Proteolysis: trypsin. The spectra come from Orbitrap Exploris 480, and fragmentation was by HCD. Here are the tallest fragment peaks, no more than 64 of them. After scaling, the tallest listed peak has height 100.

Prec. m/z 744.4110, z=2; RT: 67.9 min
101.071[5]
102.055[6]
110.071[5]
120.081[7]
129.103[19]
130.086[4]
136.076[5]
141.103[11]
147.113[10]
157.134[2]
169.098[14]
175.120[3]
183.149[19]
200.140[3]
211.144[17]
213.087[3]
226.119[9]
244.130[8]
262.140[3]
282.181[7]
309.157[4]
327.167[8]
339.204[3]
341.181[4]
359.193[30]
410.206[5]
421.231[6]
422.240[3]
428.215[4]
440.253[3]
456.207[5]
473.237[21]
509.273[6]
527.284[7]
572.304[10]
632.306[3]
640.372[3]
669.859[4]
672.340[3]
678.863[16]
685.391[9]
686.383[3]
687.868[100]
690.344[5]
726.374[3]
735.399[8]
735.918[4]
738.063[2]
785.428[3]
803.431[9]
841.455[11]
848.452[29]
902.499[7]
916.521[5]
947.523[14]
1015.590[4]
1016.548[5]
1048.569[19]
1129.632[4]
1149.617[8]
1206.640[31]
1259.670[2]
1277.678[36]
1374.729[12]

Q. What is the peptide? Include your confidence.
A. {"IPAGTTVYLVNPDK": 0.99}

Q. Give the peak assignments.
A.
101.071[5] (unknown)
102.055[6] (unknown)
110.071[5] (unknown)
120.081[7] (unknown)
129.103[19] (y(1)-H2O)
130.086[4] (y(1)-NH3)
136.076[5] (Y immonium)
141.103[11] (internal PA-CO)
147.113[10] (y(1))
157.134[2] (unknown)
169.098[14] (internal PA)
175.120[3] (unknown)
183.149[19] (a(2))
200.140[3] (unknown)
211.144[17] (b(2))
213.087[3] (internal PD)
226.119[9] (internal PAG)
244.130[8] (y(2)-H2O)
262.140[3] (y(2))
282.181[7] (b(3))
309.157[4] (unknown)
327.167[8] (internal PAGT)
339.204[3] (b(4))
341.181[4] (y(3)-H2O)
359.193[30] (y(3))
410.206[5] (unknown)
421.231[6] (unknown)
422.240[3] (b(5)-H2O)
428.215[4] (internal PAGTT)
440.253[3] (b(5))
456.207[5] (y(4)-NH3)
473.237[21] (y(4))
509.273[6] (unknown)
527.284[7] (internal PAGTTV)
572.304[10] (y(5))
632.306[3] (unknown)
640.372[3] (b(7))
669.859[4] (unknown)
672.340[3] (unknown)
678.863[16] (y(13)-H2O²⁺)
685.391[9] (y(6))
686.383[3] (unknown)
687.868[100] (y(13)²⁺)
690.344[5] (unknown)
726.374[3] (unknown)
735.399[8] (prec-H2O²⁺)
735.918[4] (unknown)
738.063[2] (unknown)
785.428[3] (b(8)-H2O)
803.431[9] (b(8))
841.455[11] (unknown)
848.452[29] (y(7))
902.499[7] (unknown)
916.521[5] (b(9))
947.523[14] (y(8))
1015.590[4] (b(10))
1016.548[5] (unknown)
1048.569[19] (y(9))
1129.632[4] (b(11))
1149.617[8] (y(10))
1206.640[31] (y(11))
1259.670[2] (y(12)-H2O)
1277.678[36] (y(12))
1374.729[12] (y(13))